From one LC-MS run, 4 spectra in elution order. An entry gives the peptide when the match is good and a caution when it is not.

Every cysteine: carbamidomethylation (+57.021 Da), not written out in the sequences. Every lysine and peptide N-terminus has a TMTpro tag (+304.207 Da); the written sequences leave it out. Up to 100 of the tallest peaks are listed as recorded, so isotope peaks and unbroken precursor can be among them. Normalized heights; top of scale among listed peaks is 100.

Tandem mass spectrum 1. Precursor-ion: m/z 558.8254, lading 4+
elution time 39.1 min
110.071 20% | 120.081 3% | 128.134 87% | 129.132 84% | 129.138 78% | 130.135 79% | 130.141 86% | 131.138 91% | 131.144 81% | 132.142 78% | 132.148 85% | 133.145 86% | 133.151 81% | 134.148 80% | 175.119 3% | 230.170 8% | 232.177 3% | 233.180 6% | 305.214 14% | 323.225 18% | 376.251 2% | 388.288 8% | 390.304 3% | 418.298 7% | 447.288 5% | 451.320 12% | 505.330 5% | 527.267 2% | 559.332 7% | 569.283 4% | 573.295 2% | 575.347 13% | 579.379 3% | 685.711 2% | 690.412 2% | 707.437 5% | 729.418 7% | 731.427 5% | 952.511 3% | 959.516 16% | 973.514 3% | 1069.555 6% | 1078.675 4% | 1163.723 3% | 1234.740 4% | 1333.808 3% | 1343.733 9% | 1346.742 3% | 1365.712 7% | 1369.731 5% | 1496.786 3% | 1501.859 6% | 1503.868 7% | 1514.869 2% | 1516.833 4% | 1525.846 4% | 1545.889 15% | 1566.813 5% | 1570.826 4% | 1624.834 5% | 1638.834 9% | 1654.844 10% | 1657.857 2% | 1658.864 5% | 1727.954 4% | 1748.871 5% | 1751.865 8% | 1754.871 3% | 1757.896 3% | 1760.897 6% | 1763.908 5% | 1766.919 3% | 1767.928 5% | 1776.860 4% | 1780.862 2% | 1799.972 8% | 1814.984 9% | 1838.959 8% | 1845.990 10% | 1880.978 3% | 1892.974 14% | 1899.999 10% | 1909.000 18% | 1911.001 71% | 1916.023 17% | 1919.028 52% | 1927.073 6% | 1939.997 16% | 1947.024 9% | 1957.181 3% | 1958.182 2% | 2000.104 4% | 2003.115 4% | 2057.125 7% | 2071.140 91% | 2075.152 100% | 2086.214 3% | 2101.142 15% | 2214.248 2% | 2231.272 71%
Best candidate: no reliable match

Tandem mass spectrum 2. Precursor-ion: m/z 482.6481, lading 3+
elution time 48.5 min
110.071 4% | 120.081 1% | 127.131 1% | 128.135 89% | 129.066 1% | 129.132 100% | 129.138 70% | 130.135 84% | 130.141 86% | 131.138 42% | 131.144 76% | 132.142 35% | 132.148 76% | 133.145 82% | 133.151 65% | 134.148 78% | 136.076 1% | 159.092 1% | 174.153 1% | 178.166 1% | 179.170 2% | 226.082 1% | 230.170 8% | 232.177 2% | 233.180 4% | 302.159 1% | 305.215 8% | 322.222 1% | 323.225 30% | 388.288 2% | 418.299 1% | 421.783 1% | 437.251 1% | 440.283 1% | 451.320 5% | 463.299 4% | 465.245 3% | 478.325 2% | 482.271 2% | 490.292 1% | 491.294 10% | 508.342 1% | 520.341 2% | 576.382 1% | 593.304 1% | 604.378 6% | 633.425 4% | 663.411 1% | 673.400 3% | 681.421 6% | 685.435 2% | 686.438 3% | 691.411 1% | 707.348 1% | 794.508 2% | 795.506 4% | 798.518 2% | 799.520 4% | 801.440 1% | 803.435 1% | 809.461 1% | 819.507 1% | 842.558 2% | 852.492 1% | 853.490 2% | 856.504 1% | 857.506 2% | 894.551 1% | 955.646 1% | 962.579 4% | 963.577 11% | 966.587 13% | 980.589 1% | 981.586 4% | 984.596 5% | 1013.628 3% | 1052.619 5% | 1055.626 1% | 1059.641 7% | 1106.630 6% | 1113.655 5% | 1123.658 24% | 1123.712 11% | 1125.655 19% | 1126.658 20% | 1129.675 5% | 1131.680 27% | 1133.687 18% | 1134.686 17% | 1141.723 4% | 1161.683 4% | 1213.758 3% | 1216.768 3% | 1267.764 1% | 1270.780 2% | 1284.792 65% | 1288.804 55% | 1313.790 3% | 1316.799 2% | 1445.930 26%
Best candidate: no reliable match

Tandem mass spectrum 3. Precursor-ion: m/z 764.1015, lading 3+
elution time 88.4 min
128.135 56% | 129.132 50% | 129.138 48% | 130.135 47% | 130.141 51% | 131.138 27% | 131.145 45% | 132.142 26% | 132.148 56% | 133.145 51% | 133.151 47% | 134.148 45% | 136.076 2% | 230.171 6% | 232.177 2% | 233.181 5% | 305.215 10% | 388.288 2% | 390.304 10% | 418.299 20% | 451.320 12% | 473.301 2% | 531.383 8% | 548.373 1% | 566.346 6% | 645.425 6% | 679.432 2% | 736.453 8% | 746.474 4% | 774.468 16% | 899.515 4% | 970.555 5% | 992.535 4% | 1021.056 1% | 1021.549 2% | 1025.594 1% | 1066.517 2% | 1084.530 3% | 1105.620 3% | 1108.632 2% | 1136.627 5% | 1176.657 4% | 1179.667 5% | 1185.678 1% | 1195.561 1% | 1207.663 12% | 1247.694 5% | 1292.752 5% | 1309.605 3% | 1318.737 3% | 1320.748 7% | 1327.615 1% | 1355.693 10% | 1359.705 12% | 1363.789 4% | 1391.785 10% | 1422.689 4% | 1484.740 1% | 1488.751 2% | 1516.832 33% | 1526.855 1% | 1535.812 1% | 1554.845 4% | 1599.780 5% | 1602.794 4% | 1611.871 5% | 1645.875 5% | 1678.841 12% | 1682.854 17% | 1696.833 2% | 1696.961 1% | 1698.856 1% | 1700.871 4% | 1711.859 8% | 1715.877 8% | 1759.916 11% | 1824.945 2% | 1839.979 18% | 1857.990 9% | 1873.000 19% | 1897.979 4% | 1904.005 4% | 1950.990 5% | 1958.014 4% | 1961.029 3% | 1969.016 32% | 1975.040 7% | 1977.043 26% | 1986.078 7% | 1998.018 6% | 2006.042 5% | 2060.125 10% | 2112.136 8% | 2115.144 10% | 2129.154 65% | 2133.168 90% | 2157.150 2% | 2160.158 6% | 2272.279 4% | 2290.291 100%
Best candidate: LALMYRM[Oxidation]QVANIDK, probability 0.20; alternatively LALM[Oxidation]YRMQVANIDK, probability 0.10
These differ only in where the modification sits.
Labelled peaks for the first candidate: 2290.291 = precursor, 132.148 = reporter, 128.135 = reporter, 133.145 = reporter, 130.141 = reporter, 129.132 = reporter, 129.138 = reporter, 130.135 = reporter, 133.151 = reporter, 134.148 = reporter, 131.145 = reporter, 131.138 = reporter, 132.142 = reporter, 418.299 = b(1), 1873.000 = y(13), 1839.979 = b(13), 451.320 = y(1), 305.215 = whole tag, 390.304 = a(1), 566.346 = y(2), 1611.871 = b(11), 136.076 = imm Y, 679.432 = y(3)

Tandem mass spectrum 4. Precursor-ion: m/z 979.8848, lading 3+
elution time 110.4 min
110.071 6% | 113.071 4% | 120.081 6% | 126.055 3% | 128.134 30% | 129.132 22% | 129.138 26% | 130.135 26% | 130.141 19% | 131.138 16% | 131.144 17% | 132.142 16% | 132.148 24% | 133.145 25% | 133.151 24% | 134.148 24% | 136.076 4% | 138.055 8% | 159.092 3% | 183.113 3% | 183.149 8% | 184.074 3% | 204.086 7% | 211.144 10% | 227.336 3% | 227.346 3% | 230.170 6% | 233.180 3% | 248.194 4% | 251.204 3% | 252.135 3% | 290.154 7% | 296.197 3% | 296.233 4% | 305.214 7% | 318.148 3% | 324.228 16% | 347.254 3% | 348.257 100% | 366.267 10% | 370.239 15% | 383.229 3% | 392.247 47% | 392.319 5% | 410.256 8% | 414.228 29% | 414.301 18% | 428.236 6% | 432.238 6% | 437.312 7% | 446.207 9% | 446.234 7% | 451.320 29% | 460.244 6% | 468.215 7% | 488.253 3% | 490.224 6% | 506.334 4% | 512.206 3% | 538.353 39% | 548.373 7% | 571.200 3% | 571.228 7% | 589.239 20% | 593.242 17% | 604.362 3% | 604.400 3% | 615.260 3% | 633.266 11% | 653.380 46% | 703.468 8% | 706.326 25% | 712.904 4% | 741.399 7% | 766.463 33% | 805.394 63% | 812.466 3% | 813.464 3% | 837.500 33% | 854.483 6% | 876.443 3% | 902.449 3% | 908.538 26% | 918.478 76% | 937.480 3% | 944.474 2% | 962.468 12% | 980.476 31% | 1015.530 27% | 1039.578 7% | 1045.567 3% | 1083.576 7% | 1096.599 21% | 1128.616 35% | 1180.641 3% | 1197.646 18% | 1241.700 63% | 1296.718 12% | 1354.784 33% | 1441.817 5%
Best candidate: not identified

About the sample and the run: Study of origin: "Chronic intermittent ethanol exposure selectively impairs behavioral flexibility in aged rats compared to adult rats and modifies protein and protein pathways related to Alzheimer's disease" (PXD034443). Sample: Rattus norvegicus. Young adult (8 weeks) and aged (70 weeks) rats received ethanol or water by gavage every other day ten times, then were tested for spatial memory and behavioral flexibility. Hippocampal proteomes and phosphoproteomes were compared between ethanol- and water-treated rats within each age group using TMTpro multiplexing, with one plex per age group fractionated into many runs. Sample conditions: material: hippocampus; time: aged (70 weeks old at start); tmt mix: ethanol gavage and water gavage rats; fraction: 7. Proteins were digested with trypsin. Acquisition instrument: Q Exactive HF.